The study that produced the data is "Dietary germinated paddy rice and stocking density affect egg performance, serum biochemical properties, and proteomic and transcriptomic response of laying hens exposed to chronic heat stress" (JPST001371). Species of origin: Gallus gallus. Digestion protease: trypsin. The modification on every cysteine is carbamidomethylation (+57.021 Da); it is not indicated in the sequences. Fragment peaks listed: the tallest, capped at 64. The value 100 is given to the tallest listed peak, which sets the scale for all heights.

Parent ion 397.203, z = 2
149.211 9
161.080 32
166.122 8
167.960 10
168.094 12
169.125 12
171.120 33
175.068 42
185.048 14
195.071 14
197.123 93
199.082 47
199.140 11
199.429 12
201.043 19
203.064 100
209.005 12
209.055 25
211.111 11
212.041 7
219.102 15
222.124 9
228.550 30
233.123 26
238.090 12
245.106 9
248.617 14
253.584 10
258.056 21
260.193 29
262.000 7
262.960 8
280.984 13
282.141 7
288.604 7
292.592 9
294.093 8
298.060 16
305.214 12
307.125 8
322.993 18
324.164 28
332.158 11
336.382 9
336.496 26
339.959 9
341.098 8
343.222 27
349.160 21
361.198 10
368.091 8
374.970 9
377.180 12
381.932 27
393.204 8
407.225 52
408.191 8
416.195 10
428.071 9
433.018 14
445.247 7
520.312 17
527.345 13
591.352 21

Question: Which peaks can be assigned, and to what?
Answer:
  260.193 y2 +LK
  407.225 y3 +M(+15.99)
  520.312 y4 +I
  591.352 y5 +A
  203.064 b2 +DS
  527.345 y5-64
  175.068 a2
  332.158 int(AIM(+15.99))
  445.247 int(AIM(+15.99)L)

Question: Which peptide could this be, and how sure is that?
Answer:
* DSAIM(+15.99)LK, 99%

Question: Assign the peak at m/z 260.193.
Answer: m/z 260.193 is y2: the last 2 residues (LK), charge 1+.

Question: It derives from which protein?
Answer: Ovotransferrin (P02789), residues 321 to 327; the same sequence is also encoded elsewhere (other genes: 2).